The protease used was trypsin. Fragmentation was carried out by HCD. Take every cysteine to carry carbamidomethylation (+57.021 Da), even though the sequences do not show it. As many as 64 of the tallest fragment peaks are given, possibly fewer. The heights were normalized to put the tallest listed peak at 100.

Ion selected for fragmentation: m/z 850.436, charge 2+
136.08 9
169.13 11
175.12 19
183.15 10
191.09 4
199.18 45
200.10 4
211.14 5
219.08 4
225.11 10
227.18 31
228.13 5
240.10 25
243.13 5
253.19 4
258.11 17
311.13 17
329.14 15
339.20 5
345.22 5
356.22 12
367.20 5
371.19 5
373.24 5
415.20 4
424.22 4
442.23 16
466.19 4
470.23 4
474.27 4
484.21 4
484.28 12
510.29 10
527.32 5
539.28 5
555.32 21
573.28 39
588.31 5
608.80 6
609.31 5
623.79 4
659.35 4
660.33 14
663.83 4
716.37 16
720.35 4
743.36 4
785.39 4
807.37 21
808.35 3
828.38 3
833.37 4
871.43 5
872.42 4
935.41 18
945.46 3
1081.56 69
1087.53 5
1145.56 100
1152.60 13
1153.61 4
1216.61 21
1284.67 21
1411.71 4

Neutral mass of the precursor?
Taking the proton mass 1.00728 off the m/z and then multiplying by 2 gives 1698.857 Da.

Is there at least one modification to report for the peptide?
Yes, report oxidation on M9.

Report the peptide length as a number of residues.
15 amino acid residues.

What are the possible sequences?
LIEQAPIQM[Oxidation]GEEAVR
Estimated confidence: very strong, 99%
Alternative assignments: -

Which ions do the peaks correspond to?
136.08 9 ?
169.13 11 ?
175.12 19 y1
183.15 10 internal PI-CO
191.09 4 ?
199.18 45 a2
200.10 4 internal QA
211.14 5 internal PI
219.08 4 ?
225.11 10 ?
227.18 31 b2
228.13 5 ?
240.10 25 internal EQ-H2O
243.13 5 internal IE
253.19 4 ?
258.11 17 internal EQ
311.13 17 internal EQA-H2O
329.14 15 internal EQA
339.20 5 internal PIQ
345.22 5 y3
356.22 12 b3
367.20 5 ?
371.19 5 internal IEQ
373.24 5 ?
415.20 4 ?
424.22 4 ?
442.23 16 internal IEQA
466.19 4 ?
470.23 4 ?
474.27 4 y4
484.21 4 ?
484.28 12 b4
510.29 10 ?
527.32 5 a5
539.28 5 ?
555.32 21 b5
573.28 39 y10++
588.31 5 ?
608.80 6 y11++
609.31 5 ?
623.79 4 ?
659.35 4 ?
660.33 14 y6
663.83 4 y12-H2O++
716.37 16 ?
720.35 4 ?
743.36 4 ?
785.39 4 ?
807.37 21 y7
808.35 3 ?
828.38 3 ?
833.37 4 ?
871.43 5 y8-CH4SO
872.42 4 ?
935.41 18 ?
945.46 3 ?
1081.56 69 y10-CH4SO
1087.53 5 ?
1145.56 100 y10
1152.60 13 y11-CH4SO
1153.61 4 ?
1216.61 21 ?
1284.67 21 ?
1411.71 4 ?

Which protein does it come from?
Telomere-associated protein RIF1 (RIF1, Q5UIP0), residues 169 to 183.

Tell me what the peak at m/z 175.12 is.
The annotation at m/z 175.12 is y1, which stands for the last residue (R), charge 1+.

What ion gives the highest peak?
m/z 1145.56: y10, the last 10 residues (PIQMGEEAVR), charge 1+.